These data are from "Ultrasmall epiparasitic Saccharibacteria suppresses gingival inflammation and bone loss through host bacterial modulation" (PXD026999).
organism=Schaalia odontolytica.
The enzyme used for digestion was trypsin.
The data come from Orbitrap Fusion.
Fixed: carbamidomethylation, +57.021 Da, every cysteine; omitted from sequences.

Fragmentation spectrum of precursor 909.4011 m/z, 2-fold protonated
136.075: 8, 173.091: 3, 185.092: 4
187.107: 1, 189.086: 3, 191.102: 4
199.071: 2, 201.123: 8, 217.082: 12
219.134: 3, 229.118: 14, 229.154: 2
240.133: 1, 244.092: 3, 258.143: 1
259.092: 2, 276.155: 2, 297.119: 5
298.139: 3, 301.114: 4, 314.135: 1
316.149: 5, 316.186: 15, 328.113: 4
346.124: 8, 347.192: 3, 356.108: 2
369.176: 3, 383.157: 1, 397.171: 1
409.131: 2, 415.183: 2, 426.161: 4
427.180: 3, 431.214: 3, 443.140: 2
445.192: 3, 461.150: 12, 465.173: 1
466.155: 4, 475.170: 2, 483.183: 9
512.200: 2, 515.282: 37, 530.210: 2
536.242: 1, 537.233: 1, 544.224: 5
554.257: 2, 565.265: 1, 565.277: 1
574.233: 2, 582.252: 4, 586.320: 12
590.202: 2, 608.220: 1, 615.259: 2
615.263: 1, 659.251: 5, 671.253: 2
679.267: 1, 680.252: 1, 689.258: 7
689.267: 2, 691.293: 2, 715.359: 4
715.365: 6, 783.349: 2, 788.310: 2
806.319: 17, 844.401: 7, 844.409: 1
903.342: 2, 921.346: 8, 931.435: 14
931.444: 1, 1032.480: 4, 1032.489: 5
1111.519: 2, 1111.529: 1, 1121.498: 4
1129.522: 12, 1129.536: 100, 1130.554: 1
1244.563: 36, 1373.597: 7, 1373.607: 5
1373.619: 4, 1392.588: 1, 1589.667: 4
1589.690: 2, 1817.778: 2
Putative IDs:
- VESEEDPTSEEAPAAEK [99%]
Chemical formula: C74H116N18O35; Bonds covered: 13 of 16; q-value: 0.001; Order not fixed by the main ion series: V1-E2, P13-A14, E16-K17
Interpreted peaks: y_2 (276.16); y_3 (347.19); y_5 (515.28); y_6 (586.32); y_7 (715.37); y_8 (844.40); y_9 (931.44); y_10 (1032.48); y_11 (1129.54); y_11^2 (565.28); y_12 (1244.56); y_13 (1373.61); y_15 (1589.69); b_2 (229.12); b_3 (316.15); b_4 (445.19); b_5 (574.23); b_6 (689.26); y_2-H2O (258.14); y_11-H2O (1111.53); b_3-H2O (298.14); b_4-H2O (427.18); b_6-H2O (671.25); a_2 (201.12); precursor (1817.78); int(TS) (189.09); int(ES-H2O) (199.07); int(ES) (217.08); int(APA) (240.13); int(EE) (259.09); int(DPT) (314.14); int(ESE-H2O) (328.11); int(ESE) (346.12); int(EAPA) (369.18); int(PTSE) (415.18); int(SEED) (461.15); int(PTSEE) (544.22); int(PTSEEA) (615.26)